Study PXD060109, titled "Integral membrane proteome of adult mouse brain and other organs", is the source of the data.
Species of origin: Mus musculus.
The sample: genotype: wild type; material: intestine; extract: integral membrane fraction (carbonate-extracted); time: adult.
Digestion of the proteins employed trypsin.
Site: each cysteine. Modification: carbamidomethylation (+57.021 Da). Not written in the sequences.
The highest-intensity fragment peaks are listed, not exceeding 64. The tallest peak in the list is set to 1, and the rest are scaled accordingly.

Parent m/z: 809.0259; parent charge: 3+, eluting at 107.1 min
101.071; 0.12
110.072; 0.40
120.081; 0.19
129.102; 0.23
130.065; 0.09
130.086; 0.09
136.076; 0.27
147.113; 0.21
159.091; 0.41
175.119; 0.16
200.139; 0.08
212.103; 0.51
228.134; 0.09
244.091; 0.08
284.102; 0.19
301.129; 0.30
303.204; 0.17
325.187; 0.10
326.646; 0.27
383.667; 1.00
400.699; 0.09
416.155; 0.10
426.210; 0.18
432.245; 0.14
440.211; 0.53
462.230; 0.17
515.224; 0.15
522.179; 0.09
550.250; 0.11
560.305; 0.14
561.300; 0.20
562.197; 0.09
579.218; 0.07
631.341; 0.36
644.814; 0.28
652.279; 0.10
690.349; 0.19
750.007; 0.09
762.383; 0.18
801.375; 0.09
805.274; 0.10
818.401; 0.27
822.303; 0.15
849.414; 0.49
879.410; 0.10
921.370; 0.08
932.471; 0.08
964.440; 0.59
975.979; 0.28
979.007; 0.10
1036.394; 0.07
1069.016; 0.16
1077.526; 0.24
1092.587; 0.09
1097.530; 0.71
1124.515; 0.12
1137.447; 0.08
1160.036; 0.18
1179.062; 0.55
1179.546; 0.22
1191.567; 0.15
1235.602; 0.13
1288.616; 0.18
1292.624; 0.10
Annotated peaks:
y1 +K	147.113
y3 +GV	303.204
y4 +E	432.245
y5 +Q	560.305
y6 +A	631.341
y7 +M	762.383
y8 +S	849.414
y9 +D	964.440
y10 +L	1077.526
y11 +N	1191.567
y12 +P	1288.616
y12 2+	644.814
b2 +WN	301.129
b4 +YD	579.218
b6 +QD	822.303
b7 +V	921.370
b8 +D	1036.394
b9 +T	1137.447
y1-H2O	129.102
y1-NH3	130.086
b2-NH3	284.102
b4-NH3	562.197
b6-NH3	805.274
int(PNL)	325.187
int(PNLD)	440.211
Imm-Q	101.071
Imm-Y	136.076
Imm-W	159.091
Best candidate: WNYDQDVDTPNLDSMAQEGVK - 99%
Molecular formula: C103H153N27O39S | Error: +0.8 ppm | Share of listed intensity explained: 45% | Bond coverage: 16 of 20 | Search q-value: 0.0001 | Order taken from the database: W1-N2, Y3-D4, Q5-D6, G19-V20
Apparently also in the isolation window: HYDVHNLYGWSQTRPTYEAVQEVTGER [z=4] - y1 175.119, b3 416.155, y4 462.230, b4 515.224, y5 561.300, b5 652.279, y7 818.401, b7 879.410